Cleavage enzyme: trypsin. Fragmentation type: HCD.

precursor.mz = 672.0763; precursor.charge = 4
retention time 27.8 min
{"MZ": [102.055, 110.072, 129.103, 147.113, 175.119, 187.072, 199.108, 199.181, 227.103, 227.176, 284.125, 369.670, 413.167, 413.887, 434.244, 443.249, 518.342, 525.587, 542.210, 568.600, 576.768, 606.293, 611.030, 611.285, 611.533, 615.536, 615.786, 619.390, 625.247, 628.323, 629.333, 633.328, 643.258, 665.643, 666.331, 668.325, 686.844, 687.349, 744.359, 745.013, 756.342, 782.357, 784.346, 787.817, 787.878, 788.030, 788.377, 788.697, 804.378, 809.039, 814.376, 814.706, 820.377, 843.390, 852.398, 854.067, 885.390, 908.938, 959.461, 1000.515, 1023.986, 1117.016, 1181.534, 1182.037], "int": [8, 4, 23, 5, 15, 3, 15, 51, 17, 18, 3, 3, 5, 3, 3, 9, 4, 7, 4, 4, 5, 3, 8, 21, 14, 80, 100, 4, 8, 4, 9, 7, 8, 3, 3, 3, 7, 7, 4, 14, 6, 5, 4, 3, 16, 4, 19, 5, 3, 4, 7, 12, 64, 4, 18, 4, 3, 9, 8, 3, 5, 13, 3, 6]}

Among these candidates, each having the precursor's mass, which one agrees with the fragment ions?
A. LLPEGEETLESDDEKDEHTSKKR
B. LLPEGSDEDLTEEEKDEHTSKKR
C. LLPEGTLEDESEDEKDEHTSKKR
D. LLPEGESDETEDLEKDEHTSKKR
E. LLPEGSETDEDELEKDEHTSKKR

A, which is LLPEGEETLESDDEKDEHTSKKR.

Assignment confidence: confident, 99%
Peak identities: 615.786 [y21^4 isotope], 615.536 [y21^4], 820.377 [y21^3], 199.181 [a2], 788.377 [y13^2 isotope], 852.398 [y14^2], 227.176 [b2], 227.103 [internal-PE], 787.878 [y13^2], 199.108 [internal-PE-CO], 175.119 [y1], 745.013 [y19^3], 1117.016 [y19^2], 908.938 [y15^2], 443.249 [y7^2], 629.333 [y10^2], 102.055 [immonium E], 959.461 [y16^2], 643.258 [internal-PEGEET], 687.349 [y11^2 isotope], 686.844 [y11^2], 525.587 [y13^3], 1182.037 [y20^2 isotope], 1023.986 [y17^2], 413.167 [internal-PEGE], 843.390 [b15^2], 619.390 [y5], 110.072 [immonium H], 518.342 [y4], 744.359 [y12^2], 542.210 [internal-PEGEE], 568.600 [y14^3], 788.030 [y20^3], 284.125 [internal-PEG], 1181.534 [y20^2], 434.244 [y7-H2O^2], 187.072 [internal-EG], 1000.515 [y8], 606.293 [y15^3]